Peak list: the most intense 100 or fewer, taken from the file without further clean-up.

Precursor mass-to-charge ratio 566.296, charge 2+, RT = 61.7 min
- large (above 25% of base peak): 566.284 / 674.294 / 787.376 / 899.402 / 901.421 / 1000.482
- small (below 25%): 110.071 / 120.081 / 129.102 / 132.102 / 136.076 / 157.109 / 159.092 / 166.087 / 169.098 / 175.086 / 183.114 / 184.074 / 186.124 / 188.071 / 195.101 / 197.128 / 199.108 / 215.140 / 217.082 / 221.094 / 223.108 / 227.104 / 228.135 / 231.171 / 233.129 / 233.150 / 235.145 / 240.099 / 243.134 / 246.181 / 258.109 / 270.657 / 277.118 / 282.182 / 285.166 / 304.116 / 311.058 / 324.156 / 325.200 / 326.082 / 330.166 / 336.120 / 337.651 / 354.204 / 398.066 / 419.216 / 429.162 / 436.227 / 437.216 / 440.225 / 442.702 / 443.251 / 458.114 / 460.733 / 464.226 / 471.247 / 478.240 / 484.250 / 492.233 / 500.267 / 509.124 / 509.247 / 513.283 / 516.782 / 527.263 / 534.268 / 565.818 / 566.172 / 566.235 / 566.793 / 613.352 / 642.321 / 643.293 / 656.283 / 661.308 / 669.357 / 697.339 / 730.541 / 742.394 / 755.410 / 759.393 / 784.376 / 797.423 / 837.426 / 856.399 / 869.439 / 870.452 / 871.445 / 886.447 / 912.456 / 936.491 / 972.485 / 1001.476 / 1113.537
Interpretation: RPADSM[+15.9949]LNVL
Estimated probability: 0.99
Formula: C47H82N14O16S
Explained intensity: 44%
Bond coverage: 7 of 9
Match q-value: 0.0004
Organism: Homo sapiens
Residues whose order the peaks leave open: R1-A3
Identified fragments: {"132.102": "y1+", "231.171": "y2+", "325.200": "b3+", "440.225": "b4+", "527.263": "b5+", "674.294": "b6+", "337.651": "b6++", "787.376": "b7+", "901.421": "b8+", "1000.482": "b9+", "509.247": "b5-H2O+", "656.283": "b6-H2O+", "837.426": "b8-CH4SO+", "442.702": "b8-NH3++", "936.491": "b9-CH4SO+", "492.233": "b9-NH3++", "169.098": "PA internal", "228.135": "LN internal"}

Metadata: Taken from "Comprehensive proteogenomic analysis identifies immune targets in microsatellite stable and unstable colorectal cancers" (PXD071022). Source species: Homo sapiens. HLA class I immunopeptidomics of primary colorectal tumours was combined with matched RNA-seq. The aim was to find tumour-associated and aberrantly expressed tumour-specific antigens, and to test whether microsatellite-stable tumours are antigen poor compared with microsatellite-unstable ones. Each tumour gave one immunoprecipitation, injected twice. Conditions of this sample: material: primary tumor tissue (colon); clinical group: mucinous adenocarcinoma; extract: HLA class I peptides (W6/32 immunoprecipitation). Undigested sample; no protease applied. Tandem mass spectra were obtained on Orbitrap Ascend.